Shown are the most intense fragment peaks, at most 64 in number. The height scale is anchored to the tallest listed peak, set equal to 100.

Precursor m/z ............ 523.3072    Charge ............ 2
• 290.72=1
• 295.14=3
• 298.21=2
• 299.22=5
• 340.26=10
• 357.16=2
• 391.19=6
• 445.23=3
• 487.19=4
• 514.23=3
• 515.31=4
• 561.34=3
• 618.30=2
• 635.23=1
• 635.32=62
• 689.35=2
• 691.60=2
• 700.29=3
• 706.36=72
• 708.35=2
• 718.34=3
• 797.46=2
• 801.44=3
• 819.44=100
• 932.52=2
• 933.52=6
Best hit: LLLAIMESR
Confidence: highly likely, 95%
PTMs: none
Molecular formula: C46H84N12O13S
Matched intensity: 83%
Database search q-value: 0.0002
Fragment annotation:
mz,ion
819.44,y7
706.36,y6
635.32,y5
340.26,b3
391.19,y3
801.44,y7-H2O
932.52,y8
618.30,y5-NH3

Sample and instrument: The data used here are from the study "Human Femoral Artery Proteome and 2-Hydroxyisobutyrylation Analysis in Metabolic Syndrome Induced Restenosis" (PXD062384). Biological source: Homo sapiens. Proteolytic enzyme: trypsin. MS instrument: timsTOF Pro. Processing: isotope clusters collapsed and converted to charge 1; other peaks left as measured.